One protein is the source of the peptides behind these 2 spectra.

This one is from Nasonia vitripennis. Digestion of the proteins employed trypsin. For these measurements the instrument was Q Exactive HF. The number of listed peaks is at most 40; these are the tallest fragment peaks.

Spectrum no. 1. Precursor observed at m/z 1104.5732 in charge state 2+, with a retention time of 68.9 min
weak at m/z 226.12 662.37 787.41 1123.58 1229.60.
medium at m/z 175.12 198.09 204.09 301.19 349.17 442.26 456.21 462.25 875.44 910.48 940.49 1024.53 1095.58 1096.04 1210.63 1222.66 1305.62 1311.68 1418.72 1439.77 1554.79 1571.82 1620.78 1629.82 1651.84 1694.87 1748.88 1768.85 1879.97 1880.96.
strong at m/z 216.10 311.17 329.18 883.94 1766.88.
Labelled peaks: 1766.88 -> y16+, 329.18 -> b3+, 883.94 -> y16++, 311.17 -> b3-H2O+, 216.10 -> b2+, 442.26 -> b4+, 301.19 -> a3+, 349.17 -> y3+, 1096.04 -> precursor-NH3++, 940.49 -> y17++, 1024.53 -> y9+, 462.25 -> y4+, 1311.68 -> y12+, 1095.58 -> precursor-H2O++, 1439.77 -> y13+, 1880.96 -> y17+ 13C, 1554.79 -> y14+, 1651.84 -> y15-H2O+, 1210.63 -> y11+, 198.09 -> b2-H2O+, 1748.88 -> y16-H2O+, 456.21 -> internal PDDK, 910.48 -> y8+, 875.44 -> y16-NH3++, 1879.97 -> y17+, 1123.58 -> y10+, 662.37 -> y6+
Interpretation: NTIIPDDKTSVNTFSIISDK, 99%

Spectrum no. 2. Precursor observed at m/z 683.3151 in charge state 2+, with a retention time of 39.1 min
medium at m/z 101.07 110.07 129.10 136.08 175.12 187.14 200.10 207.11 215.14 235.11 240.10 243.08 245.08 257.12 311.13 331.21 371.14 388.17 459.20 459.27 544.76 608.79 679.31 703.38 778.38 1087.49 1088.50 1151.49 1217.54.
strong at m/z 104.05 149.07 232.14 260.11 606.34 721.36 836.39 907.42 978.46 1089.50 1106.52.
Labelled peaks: 978.46 -> y9+, 907.42 -> y8+, 260.11 -> b2+, 104.05 -> M immonium, 1106.52 -> y10+, 1089.50 -> y10-NH3+, 606.34 -> y5+, 836.39 -> y7+, 721.36 -> y6+, 232.14 -> y2+, 243.08 -> b2-NH3+, 388.17 -> b3+, 544.76 -> y10-H2O++, 331.21 -> y3+, 1088.50 -> y10-H2O+, 175.12 -> y1+, 101.07 -> Q immonium, 608.79 -> y11-H2O++, 1217.54 -> y11-NH3+, 459.27 -> y4+, 371.14 -> b3-NH3+, 257.12 -> internal QQ, 459.20 -> b4+, 200.10 -> internal QA
Interpretation: MQQAADDFQVGR, 99%

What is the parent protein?
Neprilysin-2 (100115299, A0A7M7H5N6).

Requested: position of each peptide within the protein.
MQQAADDFQVGR (19-30), NTIIPDDKTSVNTFSIISDK (189-208).

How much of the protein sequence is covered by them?
Sequence coverage is 4% (32 of 830 residues).